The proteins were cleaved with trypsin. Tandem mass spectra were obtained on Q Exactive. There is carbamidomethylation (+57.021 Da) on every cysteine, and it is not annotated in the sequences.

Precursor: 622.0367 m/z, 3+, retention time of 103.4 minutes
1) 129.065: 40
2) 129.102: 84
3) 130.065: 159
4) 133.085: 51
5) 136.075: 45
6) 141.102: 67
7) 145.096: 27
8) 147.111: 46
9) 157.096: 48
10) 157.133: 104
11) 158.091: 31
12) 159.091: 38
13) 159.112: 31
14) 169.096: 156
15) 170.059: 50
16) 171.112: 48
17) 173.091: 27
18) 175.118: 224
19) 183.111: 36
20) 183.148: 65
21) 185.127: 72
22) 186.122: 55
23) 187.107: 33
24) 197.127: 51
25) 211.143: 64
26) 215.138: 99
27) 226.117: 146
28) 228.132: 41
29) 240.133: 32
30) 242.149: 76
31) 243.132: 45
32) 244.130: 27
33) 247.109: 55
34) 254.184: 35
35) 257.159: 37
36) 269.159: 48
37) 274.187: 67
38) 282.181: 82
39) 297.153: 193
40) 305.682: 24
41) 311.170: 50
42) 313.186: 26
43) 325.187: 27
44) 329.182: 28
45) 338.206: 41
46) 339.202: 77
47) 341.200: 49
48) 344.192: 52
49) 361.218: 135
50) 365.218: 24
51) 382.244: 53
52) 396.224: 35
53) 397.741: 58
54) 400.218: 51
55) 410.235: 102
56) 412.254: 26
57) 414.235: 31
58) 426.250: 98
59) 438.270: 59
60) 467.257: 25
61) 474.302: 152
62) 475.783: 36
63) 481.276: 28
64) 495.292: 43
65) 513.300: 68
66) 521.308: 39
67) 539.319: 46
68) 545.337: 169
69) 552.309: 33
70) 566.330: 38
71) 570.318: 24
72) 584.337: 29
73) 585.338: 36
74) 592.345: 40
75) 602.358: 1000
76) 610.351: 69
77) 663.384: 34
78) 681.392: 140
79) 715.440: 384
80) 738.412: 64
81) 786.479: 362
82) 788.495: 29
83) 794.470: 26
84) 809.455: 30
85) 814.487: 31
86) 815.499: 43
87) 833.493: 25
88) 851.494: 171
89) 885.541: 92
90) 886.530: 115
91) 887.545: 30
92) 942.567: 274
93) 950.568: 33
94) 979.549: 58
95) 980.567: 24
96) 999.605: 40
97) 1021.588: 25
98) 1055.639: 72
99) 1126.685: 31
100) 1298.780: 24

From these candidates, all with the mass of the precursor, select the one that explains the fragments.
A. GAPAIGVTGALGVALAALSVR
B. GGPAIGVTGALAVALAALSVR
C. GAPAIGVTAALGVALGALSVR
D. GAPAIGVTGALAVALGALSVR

C.

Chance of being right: 0.99
Identified fragments:
ion	m/z
b2	129.065
internal-GV-28	129.102
internal-AP-28	141.102
internal-TA-28	145.096
internal-GV	157.096
internal-AI-28	157.133
y1-17	158.091
internal-SV-28	159.112
internal-AP	169.096
internal-IG	171.112
internal-TA	173.091
y1	175.118
internal-AI	185.127
internal-SV	187.107
b3	226.117
internal-GVA	228.132
internal-APA	240.133
internal-AIG	242.149
internal-TAA	244.130
y2-17	257.159
a4	269.159
y2	274.187
internal-PAI	282.181
b4	297.153
internal-AALG	313.186
internal-GVTA	329.182
internal-PAIG	339.202
y3-17	344.192
y3	361.218
a5	382.244
b5	410.235
internal-PAIGV	438.270
b6	467.257
y4	474.302
internal-PAIGVT	539.319
y5	545.337
b7	566.330
y6-17	585.338
y6	602.358
y7	715.440
b9	738.412
y8	786.479
b10	809.455
y9	885.541
y10	942.567
b12	979.549
y11	1055.639
y12	1126.685
y14	1298.780